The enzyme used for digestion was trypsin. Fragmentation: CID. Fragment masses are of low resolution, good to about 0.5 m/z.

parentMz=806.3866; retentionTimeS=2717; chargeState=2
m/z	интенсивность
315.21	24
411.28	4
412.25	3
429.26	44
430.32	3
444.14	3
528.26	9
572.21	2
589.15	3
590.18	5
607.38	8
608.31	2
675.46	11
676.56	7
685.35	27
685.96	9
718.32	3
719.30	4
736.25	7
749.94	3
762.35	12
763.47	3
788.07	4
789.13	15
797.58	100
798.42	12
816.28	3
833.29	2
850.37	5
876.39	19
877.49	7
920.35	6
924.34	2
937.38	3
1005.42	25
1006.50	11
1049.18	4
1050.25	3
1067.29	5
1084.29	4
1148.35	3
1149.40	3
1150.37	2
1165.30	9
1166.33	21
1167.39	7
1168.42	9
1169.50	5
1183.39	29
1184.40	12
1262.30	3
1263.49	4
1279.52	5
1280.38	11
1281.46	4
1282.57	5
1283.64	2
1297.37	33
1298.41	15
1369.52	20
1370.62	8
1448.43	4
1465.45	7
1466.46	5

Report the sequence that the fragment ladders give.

At charge 2+, a precursor m/z of 806.3866 gives a neutral mass of 1610.759 Da.

Series: y; read from: C-terminus; start: water plus a proton (19.018):
y(n) 315.21: +296.19 = a gap that this step does not resolve
y(n) 429.26: +114.05 = N
y(n) 528.26: +99.00 = V
y(n) 675.46: +147.20 = F
y(n) 762.35: +86.89 = S
y(n) 876.39: +114.04 = N
y(n) 1005.42: +129.03 = E
y(n) 1168.42: +163.00 = Y
y(n) 1282.57: +114.15 = N
y(n) 1369.52: +86.95 = S
Beyond the last y ion, up to the whole peptide (MH+): 242.25 = maybe E + L/I, or K/Q + N; order not shown

With a proton (1.007) as the starting point, the b ladder from the N-terminus reads:
b(n) 444.14: +443.13 = a gap that this step does not resolve
b(n) 607.38: +163.24 = Y
b(n) 736.25: +128.87 = E
b(n) 850.37: +114.12 = N
b(n) 937.38: +87.01 = S
b(n) 1084.29: +146.91 = F
b(n) 1183.39: +99.10 = V
b(n) 1297.37: +113.98 = N
b(n) 1465.45: +168.08 = maybe A + P; order not shown
Last b ion to whole peptide (MH+, less water): 128.31 = K/Q

What the steps support is <gap 242.25>SNYENSFVN<gap 168.08>(K/Q); they leave the rest open.

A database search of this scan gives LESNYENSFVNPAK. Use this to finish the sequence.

Gap 242.25 -> LE (242.127)
Gap 168.08 -> PA (168.090)
Peptide mass: 1610.758 Da (calculated).

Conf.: very high
Ion assignments: 315.21 is y3; 411.28 is y4-H2O; 429.26 is y4; 430.32 is y4+i; 444.14 is b4; 528.26 is y5; 589.15 is b5-H2O; 590.18 is b5-NH3; 607.38 is b5; 608.31 is b5+i; 675.46 is y6; 685.35 is y12(2+); 718.32 is b6-H2O; 719.30 is b6-NH3; 736.25 is b6; 749.94 is y13(2+); 762.35 is y7; 763.47 is y7+i; 797.58 is parent-H2O(2+); 833.29 is b7-NH3; 850.37 is b7; 876.39 is y8; 877.49 is y8+i; 920.35 is b8-NH3; 937.38 is b8; 1005.42 is y9; 1006.50 is y9+i; 1067.29 is b9-NH3; 1084.29 is b9; 1165.30 is b10-H2O; 1166.33 is b10-NH3; 1167.39 is b10-NH3+i; 1168.42 is y10; 1169.50 is y10+i; 1183.39 is b10; 1184.40 is b10+i; 1279.52 is b11-H2O; 1280.38 is b11-NH3; 1281.46 is b11-NH3+i; 1282.57 is y11; 1283.64 is y11+i; 1297.37 is b11; 1298.41 is b11+i; 1369.52 is y12; 1370.62 is y12+i; 1448.43 is b13-NH3; 1465.45 is b13; 1466.46 is b13+i